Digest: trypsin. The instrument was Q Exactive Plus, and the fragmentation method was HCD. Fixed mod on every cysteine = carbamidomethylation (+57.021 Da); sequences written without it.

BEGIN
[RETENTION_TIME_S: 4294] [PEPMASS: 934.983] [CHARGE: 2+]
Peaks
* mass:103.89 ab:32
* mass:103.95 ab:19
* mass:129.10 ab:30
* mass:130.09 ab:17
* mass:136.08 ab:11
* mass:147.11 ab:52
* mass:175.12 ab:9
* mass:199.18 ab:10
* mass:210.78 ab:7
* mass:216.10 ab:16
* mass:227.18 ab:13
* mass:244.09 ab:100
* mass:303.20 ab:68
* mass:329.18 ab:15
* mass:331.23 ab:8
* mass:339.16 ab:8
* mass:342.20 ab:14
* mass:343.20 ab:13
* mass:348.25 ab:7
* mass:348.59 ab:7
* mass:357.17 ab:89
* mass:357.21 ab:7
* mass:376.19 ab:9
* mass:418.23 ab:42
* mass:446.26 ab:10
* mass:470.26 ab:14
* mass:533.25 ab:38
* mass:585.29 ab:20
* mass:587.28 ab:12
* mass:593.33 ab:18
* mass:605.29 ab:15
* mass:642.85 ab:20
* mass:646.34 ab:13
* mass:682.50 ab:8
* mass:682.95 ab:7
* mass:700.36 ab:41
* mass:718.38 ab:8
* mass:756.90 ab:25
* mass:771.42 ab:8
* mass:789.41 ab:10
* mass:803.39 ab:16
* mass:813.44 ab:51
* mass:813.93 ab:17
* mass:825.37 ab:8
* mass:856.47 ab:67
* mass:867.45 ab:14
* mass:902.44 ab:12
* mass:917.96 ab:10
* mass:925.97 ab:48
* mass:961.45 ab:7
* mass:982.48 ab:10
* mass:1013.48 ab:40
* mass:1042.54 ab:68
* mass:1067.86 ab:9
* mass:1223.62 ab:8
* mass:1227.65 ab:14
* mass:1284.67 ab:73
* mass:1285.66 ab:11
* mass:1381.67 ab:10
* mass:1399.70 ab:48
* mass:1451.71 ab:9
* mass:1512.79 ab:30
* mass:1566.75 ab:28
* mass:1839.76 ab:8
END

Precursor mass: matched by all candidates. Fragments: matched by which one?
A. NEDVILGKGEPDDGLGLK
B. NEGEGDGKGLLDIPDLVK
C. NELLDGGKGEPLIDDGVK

Result: C, NELLDGGKGEPLIDDGVK.

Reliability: 0.99
Ion assignments: 129.10 (y1-H2O); 130.09 (y1-NH3); 147.11 (y1); 199.18 (int. LL-CO); 216.10 (a2); 227.18 (int. LL); 244.09 (b2); 303.20 (y3); 329.18 (a3); 339.16 (b3-H2O); 342.20 (int. LLD); 357.17 (b3); 418.23 (y4); 470.26 (b4); 533.25 (y5); 585.29 (b5); 642.85 (y13^2); 646.34 (y6); 700.36 (y14^2); 756.90 (y15^2); 803.39 (b16-H2O^2); 813.44 (y16^2); 856.47 (y8); 925.97 (parent-H2O^2); 1013.48 (b10); 1042.54 (y10); 1223.62 (b12); 1227.65 (y12); 1284.67 (y13); 1381.67 (y14-H2O); 1399.70 (y14); 1512.79 (y15); 1566.75 (b15)